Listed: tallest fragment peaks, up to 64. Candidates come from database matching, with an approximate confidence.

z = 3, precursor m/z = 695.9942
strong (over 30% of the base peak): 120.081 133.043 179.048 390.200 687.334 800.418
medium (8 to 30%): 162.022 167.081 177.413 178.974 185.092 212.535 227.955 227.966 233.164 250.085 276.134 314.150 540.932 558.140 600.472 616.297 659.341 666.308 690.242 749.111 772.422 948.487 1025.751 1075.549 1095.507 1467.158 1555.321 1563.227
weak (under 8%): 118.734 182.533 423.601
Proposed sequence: [TMT6plex]-C[Carbamidomethyl]PEALFQPSFLGMEAC[Carbamidomethyl]
Certainty: 90%
Chemical formula: C89[13C]4H141N20[15N]O27S3
Backbone bonds with an ion: 7 of 15
Source protein: Actin-5C (Act5C, P10987)
Location: 258-273
Protein's organism: Drosophila melanogaster
Measured neutral mass: 2084.961 Da
Cleavage: one end was not made by the enzyme
Assignments: immonium F = 120.081, immonium C(cam) = 133.043, int PS-H2O = 167.081, y1 = 179.048, int PS = 185.092, y2 = 250.085, int FQ = 276.134, b1 = 390.200, b3 = 616.297, a4 = 659.341, b4 = 687.334, a5 = 772.422, b5 = 800.418, b7 = 1075.549

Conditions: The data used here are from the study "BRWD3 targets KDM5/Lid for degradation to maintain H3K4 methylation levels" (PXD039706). Derived from Drosophila melanogaster. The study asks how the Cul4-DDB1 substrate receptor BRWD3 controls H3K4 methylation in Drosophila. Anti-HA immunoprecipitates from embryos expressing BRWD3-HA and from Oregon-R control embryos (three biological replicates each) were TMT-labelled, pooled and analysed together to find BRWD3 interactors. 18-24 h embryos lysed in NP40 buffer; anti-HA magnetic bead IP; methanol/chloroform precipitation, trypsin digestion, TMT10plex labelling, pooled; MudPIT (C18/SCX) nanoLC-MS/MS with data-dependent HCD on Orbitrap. The peptides result from digestion with trypsin. Peptides were fragmented with HCD and the spectra were recorded on Orbitrap Fusion.